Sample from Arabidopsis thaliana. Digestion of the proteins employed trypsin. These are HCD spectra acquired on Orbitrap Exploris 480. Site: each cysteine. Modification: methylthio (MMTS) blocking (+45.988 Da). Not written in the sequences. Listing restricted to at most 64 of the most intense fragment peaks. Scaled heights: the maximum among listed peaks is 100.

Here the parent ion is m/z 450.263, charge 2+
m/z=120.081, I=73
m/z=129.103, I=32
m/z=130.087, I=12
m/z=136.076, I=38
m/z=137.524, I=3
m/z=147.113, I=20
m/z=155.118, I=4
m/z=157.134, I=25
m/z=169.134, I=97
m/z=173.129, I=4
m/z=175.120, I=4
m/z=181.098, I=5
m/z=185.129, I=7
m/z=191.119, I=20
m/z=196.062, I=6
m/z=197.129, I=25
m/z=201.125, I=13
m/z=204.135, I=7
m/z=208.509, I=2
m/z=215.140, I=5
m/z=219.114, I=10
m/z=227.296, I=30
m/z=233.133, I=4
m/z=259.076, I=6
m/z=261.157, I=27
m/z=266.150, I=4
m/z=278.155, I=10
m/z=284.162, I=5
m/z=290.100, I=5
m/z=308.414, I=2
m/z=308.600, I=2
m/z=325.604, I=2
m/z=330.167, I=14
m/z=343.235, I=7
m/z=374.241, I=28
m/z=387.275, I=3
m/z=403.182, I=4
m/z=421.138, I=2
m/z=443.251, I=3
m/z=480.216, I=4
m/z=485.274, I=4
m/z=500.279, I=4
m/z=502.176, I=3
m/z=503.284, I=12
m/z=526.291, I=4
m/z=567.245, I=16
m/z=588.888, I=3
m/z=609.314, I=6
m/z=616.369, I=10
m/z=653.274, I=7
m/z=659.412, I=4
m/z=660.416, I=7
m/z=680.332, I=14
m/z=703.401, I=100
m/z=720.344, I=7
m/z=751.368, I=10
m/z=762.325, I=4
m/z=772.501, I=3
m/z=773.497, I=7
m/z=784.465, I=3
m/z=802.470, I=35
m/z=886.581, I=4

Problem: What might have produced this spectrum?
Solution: PVSLELGGK
Probability correct: 99%

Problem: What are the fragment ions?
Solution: y7 703.401 | a2 169.134 | y8 802.470 | y1-H2O 129.103 | y4 374.241 | y3 261.157 | b2 197.129 | y1 147.113 | int(SLE) 330.167 | int(SL) 201.125 | y5 503.284 | y1-NH3 130.087 | y6 616.369 | y2 204.135 | b3 284.162 | int(SL-CO) 173.129 | y5-H2O 485.274 | b5 526.291 | b3-H2O 266.150 | y8-H2O 784.465 | int(SLEL) 443.251

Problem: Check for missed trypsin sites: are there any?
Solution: There are none.